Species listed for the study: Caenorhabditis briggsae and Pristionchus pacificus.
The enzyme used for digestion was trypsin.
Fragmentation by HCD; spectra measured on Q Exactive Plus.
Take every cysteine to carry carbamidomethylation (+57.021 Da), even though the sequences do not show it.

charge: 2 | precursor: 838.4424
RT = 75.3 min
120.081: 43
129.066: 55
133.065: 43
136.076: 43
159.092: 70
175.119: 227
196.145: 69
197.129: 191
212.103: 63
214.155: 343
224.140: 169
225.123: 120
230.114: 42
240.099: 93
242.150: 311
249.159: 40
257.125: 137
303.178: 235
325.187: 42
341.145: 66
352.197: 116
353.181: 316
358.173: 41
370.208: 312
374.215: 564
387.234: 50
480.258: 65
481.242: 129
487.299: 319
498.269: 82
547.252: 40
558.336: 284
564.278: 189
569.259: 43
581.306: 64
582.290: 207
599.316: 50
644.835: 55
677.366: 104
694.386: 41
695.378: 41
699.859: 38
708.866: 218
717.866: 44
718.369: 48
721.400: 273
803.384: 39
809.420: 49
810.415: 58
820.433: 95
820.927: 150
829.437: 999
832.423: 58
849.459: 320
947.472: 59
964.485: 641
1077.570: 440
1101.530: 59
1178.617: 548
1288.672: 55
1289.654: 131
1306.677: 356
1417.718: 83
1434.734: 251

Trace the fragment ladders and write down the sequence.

The precursor m/z of 838.4424 at charge 2+ translates to a neutral mass of 1674.870 Da.

y ions read from the C-terminal end; the starting point is water plus a proton (19.018):
y1 175.119: +156.101 = R
y2 303.178: +128.059 = Q
y3 374.215: +71.037 = A
y4 487.299: +113.084 = L/I
y5 558.336: +71.037 = A
y6 721.400: +163.064 = Y
y7 849.459: +128.059 = Q
y8 964.485: +115.026 = D
y9 1077.570: +113.085 = L/I
y10 1178.617: +101.047 = T
y11 1306.677: +128.060 = Q
y12 1434.734: +128.057 = Q
Whole peptide (MH+) minus the last y ion: 241.14 = a gap that may be L/I + Q (this step gives no order)

Stepping through the b ions from the N-terminus, beginning from a proton (1.007):
b2 242.150: +241.143 = a gap that may be L/I + Q (this step gives no order)
b3 370.208: +128.058 = Q
b4 498.269: +128.061 = Q
b5 599.316: +101.047 = T

Sequence with mass gaps: [241.143 Da]QQTLDQYALAQR. L = Leu or Ile.

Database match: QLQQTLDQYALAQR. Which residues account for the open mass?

241.143 Da is QL, whose residues add up to 241.143.
Total: 1674.869 Da calculated, 1674.870 Da from the precursor.

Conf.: near certain, 99%
Peak labels:
136.08: Imm-Y
175.12: y1
212.10: int QT-H2O
214.16: a2
224.14: b2-H2O
225.12: b2-NH3
230.11: int QT
242.15: b2
257.13: int QQ
303.18: y2
352.20: b3-H2O
353.18: b3-NH3
358.17: int QQT
370.21: b3
374.22: y3
480.26: b4-H2O
481.24: b4-NH3
487.30: y4
498.27: b4
558.34: y5
581.31: b5-H2O
582.29: b5-NH3
599.32: b5
644.84: y11-H2O^2
694.39: b6-H2O
695.38: b6-NH3
708.87: y12-H2O^2
717.87: y12^2
718.37: y12^2+i
721.40: y6
809.42: b7-H2O
829.44: precursor-H2O^2
849.46: y7
964.49: y8
1077.57: y9
1101.53: b9-NH3
1178.62: y10
1288.67: y11-H2O
1289.65: y11-NH3
1306.68: y11
1417.72: y12-NH3
1434.73: y12